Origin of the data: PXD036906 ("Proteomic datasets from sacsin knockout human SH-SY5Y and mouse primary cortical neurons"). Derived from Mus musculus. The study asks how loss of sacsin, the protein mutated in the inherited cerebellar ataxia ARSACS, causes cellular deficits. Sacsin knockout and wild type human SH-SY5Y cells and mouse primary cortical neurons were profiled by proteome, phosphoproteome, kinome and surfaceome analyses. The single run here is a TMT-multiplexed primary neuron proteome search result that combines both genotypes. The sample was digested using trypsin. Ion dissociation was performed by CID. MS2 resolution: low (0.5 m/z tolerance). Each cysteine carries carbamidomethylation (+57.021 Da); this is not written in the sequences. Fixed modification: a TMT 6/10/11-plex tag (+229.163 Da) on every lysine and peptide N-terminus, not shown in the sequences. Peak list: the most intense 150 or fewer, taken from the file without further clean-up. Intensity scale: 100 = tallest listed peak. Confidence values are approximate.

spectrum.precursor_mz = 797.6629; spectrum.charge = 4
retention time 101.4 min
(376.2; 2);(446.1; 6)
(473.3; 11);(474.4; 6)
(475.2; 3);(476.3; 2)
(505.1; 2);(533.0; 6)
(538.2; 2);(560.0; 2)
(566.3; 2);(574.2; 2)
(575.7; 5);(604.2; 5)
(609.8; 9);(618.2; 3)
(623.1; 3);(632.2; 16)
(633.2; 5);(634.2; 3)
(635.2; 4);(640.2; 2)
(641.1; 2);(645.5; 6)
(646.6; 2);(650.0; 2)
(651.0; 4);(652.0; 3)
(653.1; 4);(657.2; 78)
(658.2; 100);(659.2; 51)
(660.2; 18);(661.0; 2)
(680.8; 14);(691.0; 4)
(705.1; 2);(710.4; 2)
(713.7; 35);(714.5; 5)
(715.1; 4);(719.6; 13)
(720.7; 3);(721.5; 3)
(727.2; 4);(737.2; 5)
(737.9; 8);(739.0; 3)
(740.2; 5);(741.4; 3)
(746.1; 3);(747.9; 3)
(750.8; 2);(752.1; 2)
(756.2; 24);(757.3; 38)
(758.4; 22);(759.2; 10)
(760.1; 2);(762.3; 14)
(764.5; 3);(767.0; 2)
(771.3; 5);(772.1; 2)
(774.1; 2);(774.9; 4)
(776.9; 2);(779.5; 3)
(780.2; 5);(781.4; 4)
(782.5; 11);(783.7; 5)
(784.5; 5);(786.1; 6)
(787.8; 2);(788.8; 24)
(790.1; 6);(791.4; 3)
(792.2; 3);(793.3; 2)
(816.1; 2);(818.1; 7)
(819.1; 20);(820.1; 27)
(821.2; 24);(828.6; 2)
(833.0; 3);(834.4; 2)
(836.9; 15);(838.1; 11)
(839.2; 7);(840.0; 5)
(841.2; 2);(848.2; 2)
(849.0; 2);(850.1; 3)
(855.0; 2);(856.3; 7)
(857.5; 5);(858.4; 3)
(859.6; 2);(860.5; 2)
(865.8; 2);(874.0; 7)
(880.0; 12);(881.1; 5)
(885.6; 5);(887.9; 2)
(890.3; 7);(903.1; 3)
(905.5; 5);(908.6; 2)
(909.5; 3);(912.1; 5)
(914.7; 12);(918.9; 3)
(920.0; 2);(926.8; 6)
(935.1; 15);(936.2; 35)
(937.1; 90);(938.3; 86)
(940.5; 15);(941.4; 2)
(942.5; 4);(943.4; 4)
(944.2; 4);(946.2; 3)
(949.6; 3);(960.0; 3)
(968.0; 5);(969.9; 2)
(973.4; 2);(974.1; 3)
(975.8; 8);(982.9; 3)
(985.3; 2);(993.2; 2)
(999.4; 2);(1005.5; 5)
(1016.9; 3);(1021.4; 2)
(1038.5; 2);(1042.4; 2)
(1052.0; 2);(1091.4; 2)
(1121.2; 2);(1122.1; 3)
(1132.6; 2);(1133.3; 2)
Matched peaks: 914.7 [y18²⁺]; 1005.5 [b9]; 609.8 [b12²⁺ +AAA]
Putative IDs: {"SGTISTSAAAAAAALEASNASSYLTSASSLAR": "highly likely, 90%"}
Molecular formula: C130[13C]4H224N37[15N]O51
Monoisotopic mass: 3186.6207 Da
Precursor mass error: +0.6 ppm
Backbone bonds with an ion: 3 of 31
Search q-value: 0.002
From protein: E3 ubiquitin-protein ligase UBR5 (Ubr5, Q80TP3)
Residues: 1749-1780
Organism: Mus musculus
Neutral mass: 3186.622 Da